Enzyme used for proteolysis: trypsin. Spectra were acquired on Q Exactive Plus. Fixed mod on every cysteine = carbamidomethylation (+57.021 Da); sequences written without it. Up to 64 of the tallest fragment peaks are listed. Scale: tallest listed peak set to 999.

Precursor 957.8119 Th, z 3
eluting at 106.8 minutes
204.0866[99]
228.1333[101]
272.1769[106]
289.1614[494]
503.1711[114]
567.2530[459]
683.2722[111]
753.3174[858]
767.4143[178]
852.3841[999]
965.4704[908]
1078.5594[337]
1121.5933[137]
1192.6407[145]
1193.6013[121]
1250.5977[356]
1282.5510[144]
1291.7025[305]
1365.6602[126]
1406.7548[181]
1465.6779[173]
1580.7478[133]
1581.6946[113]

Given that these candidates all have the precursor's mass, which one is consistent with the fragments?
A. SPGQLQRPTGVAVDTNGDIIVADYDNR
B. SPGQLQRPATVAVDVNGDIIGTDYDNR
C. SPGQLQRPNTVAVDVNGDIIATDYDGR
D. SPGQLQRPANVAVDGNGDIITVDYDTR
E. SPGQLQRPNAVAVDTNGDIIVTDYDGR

A, sequence SPGQLQRPTGVAVDTNGDIIVADYDNR.

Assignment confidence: 99%
Interpreted peaks:
289.1614,y2 +NR
567.2530,y4 +YD
753.3174,y6 +AD
852.3841,y7 +V
965.4704,y8 +I
1078.5594,y9 +I
1250.5977,y11 +GD
1465.6779,y13 +TN
767.4143,b7
1121.5933,b11
1192.6407,b12 +A
1291.7025,b13 +V
1406.7548,b14 +D
228.1333,internal-GVA